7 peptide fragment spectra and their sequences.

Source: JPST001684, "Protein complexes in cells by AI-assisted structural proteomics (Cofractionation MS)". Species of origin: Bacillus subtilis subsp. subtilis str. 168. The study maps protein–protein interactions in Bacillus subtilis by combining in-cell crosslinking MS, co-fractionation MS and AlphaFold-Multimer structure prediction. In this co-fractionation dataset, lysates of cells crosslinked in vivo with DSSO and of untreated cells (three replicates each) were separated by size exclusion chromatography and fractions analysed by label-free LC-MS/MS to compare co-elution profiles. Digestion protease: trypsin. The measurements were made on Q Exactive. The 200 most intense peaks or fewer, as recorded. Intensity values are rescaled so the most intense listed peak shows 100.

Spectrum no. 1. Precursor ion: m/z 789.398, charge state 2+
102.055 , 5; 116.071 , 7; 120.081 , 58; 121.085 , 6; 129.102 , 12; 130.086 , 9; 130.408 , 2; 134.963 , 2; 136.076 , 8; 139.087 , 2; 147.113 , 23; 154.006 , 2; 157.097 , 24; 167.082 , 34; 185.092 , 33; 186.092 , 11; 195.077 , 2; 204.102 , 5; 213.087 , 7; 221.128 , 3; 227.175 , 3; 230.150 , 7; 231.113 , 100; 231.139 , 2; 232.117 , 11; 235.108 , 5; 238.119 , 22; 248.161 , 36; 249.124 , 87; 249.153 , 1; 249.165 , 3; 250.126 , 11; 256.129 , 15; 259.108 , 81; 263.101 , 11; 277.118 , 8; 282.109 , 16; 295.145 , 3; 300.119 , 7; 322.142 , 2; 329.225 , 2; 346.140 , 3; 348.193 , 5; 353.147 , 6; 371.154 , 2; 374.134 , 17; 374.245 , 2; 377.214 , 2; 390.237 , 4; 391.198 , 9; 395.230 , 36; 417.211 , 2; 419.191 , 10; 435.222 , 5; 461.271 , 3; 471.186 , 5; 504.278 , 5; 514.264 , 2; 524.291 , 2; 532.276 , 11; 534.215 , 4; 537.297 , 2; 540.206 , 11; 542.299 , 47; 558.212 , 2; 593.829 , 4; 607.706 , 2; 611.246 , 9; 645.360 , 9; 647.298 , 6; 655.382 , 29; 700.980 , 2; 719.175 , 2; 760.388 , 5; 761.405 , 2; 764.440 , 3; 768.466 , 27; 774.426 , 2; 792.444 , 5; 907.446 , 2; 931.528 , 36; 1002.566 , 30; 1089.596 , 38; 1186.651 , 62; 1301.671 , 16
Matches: {"EFDPSAYLLFFTK": "99%"}
Fragment ions: y1 (147.113), y2 (248.161), y3 (395.230), y4 (542.299), y5 (655.382), y6 (768.466), y7 (931.528), y8 (1002.566), y9 (1089.596), y10 (1186.651), y10 2+ (593.829), y11 (1301.671), b2 (277.118), y1-H2O (129.102), y1-NH3 (130.086), y2-H2O (230.150), y3-H2O (377.214), y4-H2O (524.291), b2-H2O (259.108), b3-H2O (374.134), b4-H2O (471.186), a1 (102.055), a2 (249.124), PS-CO internal (157.097), PS-H2O internal (167.082), PS internal (185.092), DP internal (213.087), LL internal (227.175), AY internal (235.108), PSA-H2O internal (238.119), PSA internal (256.129), FD internal (263.101), DPS-H2O internal (282.109), FF internal (295.145), DPS internal (300.119), SAY internal (322.142), AYL internal (348.193), DPSA internal (371.154), LLF internal (374.245), YLL internal (390.237), PSAY internal (419.191), SAYL internal (435.222), PSAYL internal (532.276), PSAYLL internal (645.360), immonium F (120.081), immonium Y (136.076), immonium F iso1 (121.085), y2 iso1 (249.165), a2 iso1 (250.126)

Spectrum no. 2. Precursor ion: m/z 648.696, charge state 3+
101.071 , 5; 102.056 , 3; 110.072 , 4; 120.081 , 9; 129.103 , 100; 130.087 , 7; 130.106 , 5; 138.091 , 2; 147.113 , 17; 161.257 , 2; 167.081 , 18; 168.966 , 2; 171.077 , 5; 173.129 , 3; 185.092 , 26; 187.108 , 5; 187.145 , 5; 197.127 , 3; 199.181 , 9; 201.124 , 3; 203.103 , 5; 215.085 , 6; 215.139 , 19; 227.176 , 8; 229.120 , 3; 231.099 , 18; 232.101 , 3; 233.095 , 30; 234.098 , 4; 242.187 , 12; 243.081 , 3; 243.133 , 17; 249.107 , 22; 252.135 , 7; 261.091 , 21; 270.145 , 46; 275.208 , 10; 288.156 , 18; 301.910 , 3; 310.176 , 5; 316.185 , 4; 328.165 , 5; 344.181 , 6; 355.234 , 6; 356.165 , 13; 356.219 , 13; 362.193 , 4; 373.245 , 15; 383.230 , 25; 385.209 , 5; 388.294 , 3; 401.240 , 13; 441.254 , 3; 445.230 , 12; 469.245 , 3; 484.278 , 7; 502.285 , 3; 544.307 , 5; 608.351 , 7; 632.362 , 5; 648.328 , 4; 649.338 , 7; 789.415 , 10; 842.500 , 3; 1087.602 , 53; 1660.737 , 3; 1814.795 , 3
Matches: {"EMLLELKPSASIDEIKK": "90%"}
Fragment ions: y1 (147.113), y2 (275.208), y3 (388.294), y5 (632.362), y10 (1087.602), y10 2+ (544.307), y11 2+ (608.351), y15 2+ (842.500), b2 (261.091), y1-H2O (129.103), y1-NH3 (130.087), b2-H2O (243.081), b3-H2O (356.165), b4-H2O (469.245), a1 (102.056), a2 (233.095), LLE internal (356.219), y1-H2O iso1 (130.106), a2 iso1 (234.098)

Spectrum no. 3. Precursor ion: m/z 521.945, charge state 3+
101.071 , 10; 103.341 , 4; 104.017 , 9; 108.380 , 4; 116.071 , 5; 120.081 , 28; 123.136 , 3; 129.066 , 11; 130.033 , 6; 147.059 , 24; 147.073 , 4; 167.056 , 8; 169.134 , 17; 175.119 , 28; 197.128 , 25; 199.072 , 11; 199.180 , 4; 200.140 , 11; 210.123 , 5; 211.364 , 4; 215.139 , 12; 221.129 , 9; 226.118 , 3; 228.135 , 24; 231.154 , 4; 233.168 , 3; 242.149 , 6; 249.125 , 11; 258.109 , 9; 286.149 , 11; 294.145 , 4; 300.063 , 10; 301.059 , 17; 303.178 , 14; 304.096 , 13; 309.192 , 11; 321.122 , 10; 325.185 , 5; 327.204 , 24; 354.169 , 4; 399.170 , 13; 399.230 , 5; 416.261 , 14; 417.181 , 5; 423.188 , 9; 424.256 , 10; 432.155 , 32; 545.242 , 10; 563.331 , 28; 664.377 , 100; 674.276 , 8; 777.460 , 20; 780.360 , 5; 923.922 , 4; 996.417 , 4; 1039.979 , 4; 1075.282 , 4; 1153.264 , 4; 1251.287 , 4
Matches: {"EIC[+71.0371]EQIITFIQR": "90%"}
Fragment ions: y1 (175.119), y2 (303.178), y3 (416.261), y4 (563.331), y5 (664.377), y6 (777.460), b3 (417.181), b5 (674.276), y2-NH3 (286.149), y3-NH3 (399.230), b3-H2O (399.170), a2 (215.139), TF-CO internal (221.129), QI internal (242.149), TF internal (249.125), EQ internal (258.109), C[+71.0371]E internal (304.096), C[+71.0371]EQ internal (432.155), IC[+71.0371]EQ internal (545.242), immonium Q (101.071), immonium F (120.081)

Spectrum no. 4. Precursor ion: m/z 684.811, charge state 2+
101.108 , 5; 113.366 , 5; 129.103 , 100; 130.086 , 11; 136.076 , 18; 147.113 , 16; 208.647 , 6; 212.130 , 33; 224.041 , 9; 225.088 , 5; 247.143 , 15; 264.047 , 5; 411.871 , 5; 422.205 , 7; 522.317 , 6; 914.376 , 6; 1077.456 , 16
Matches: {"KYYSEFESGMK": "90%"}
Fragment ions: y1 (147.113), y4 (422.205), y8 (914.376), y9 (1077.456), y1-H2O (129.103), y1-NH3 (130.086), a1 (101.108), immonium Y (136.076)

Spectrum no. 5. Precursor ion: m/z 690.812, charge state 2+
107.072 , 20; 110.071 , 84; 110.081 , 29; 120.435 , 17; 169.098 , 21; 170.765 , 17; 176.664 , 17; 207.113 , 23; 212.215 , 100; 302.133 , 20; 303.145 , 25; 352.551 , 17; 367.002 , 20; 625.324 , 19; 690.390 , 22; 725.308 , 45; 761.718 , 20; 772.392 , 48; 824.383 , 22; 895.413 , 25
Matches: {"AYNHAVEEEYR": "90%"}
Fragment ions: y5 (725.308), y6 (824.383), y7 (895.413), a2 (207.113), immonium H (110.071)

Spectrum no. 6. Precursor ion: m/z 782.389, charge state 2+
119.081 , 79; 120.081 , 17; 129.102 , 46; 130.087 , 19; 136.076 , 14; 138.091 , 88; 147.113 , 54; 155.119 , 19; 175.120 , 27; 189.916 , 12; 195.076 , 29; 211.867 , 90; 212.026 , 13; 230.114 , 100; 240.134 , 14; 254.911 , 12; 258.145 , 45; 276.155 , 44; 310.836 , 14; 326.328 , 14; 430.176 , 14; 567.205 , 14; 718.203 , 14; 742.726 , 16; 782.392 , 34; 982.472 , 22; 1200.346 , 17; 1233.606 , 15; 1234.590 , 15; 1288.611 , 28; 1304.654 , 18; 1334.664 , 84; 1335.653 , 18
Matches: {"TQTEGMLRELEEK": "90%"}
Fragment ions: y1 (147.113), y2 (276.155), y10 (1233.606), y11 (1334.664), b2 (230.114), b11 (1288.611), y1-H2O (129.102), y1-NH3 (130.087), y2-H2O (258.145), p 2+ (782.392)

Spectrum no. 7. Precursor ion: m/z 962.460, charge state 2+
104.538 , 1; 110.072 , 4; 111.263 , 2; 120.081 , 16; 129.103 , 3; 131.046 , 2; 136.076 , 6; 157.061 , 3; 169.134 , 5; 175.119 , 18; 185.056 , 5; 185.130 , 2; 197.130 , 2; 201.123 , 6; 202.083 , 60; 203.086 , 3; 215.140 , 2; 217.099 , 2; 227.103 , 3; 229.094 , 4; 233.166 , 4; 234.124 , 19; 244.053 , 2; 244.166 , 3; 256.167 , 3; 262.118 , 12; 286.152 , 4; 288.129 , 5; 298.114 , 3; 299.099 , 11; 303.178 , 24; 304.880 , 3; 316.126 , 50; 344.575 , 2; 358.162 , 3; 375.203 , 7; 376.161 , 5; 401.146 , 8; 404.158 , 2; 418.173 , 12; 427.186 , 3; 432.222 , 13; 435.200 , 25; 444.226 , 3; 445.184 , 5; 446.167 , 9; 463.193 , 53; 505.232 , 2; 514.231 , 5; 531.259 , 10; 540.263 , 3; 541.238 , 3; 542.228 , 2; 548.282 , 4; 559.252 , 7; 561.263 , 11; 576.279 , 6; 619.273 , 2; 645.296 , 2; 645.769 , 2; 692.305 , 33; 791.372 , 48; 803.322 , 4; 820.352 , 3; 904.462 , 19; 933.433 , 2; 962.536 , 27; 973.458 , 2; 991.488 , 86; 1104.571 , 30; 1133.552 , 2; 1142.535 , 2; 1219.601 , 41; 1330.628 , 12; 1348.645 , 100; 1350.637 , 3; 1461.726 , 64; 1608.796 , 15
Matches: {"SNNFIEDISIVMEEQR": "99%"}
Fragment ions: y1 (175.119), y2 (303.178), y3 (432.222), y4 (561.263), y5 (692.305), y6 (791.372), y7 (904.462), y8 (991.488), y9 (1104.571), y10 (1219.601), y11 (1348.645), y12 (1461.726), y13 (1608.796), b2 (202.083), b3 (316.126), b4 (463.193), b5 (576.279), b7 (820.352), b8 (933.433), b10 (1133.552), y2-NH3 (286.152), y11-H2O (1330.628), b2-NH3 (185.056), b3-H2O (298.114), b3-NH3 (299.099), b4-H2O (445.184), b4-NH3 (446.167), b5-NH3 (559.252), b7-NH3 (803.322), a3 (288.129), a4 (435.200), a5 (548.282), IS internal (201.123), NN internal (229.094), NF-CO internal (234.124), NF internal (262.118), IED internal (358.162), NFI internal (375.203), NNF internal (376.161), FIED internal (505.232), immonium F (120.081), b2 iso1 (203.086)